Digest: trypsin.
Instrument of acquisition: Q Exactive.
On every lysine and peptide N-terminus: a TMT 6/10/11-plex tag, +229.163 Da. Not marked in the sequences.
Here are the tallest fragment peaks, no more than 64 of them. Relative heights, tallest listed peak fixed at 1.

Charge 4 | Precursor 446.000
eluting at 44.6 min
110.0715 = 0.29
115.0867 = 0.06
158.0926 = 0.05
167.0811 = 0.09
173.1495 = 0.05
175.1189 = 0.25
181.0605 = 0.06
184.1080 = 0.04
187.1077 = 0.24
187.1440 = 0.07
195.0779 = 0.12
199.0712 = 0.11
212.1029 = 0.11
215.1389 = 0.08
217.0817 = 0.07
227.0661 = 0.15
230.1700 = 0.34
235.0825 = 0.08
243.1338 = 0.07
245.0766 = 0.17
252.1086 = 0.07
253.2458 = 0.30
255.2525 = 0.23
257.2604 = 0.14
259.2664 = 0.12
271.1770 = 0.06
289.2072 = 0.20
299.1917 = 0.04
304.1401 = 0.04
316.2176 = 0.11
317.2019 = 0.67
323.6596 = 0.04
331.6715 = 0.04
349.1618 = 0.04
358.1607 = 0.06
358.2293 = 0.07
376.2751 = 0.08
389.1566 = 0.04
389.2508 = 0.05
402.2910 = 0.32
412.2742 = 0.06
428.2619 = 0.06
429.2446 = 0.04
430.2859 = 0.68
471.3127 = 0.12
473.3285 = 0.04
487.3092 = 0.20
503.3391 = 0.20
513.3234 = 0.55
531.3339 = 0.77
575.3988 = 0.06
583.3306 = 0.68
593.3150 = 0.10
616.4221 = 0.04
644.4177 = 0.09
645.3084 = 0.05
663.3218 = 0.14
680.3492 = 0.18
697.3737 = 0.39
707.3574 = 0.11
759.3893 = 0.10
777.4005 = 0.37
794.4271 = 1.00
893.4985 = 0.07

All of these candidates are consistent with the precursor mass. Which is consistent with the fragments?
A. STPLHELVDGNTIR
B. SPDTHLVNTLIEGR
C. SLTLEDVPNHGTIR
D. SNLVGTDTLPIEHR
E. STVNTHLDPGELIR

(C)
b and y ions matched: 3 for A, 2 for B, 10 for C, 2 for D and 2 for E.

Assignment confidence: 0.99
Ion assignments: y1 +R at 175.1189 | y3 +TI at 389.2508 | y5 +HG at 583.3306 | y6 +N at 697.3737 | y7 +P at 794.4271 | y8 +V at 893.4985 | b1 +S at 317.2019 | b2 +L at 430.2859 | b3 +T at 531.3339 | b4 +L at 644.4177 | y1-NH3 at 158.0926 | y2-NH3 at 271.1770 | y4-H2O at 428.2619 | y4-NH3 at 429.2446 | y6-NH3 at 680.3492 | y7-NH3 at 777.4005 | b2-H2O at 412.2742 | b3-H2O at 513.3234 | a1 at 289.2072 | a2 at 402.2910 | a3 at 503.3391 | a4 at 616.4221 | internal PN-CO at 184.1080 | internal LT-CO at 187.1440 | internal PN at 212.1029 | internal LT at 215.1389 | internal ED-CO at 217.0817 | internal ED-H2O at 227.0661 | internal LE at 243.1338 | internal ED at 245.0766 | internal NH at 252.1086 | internal PNH at 349.1618 | internal LED at 358.1607 | immonium H at 110.0715 | intact tag at 230.1700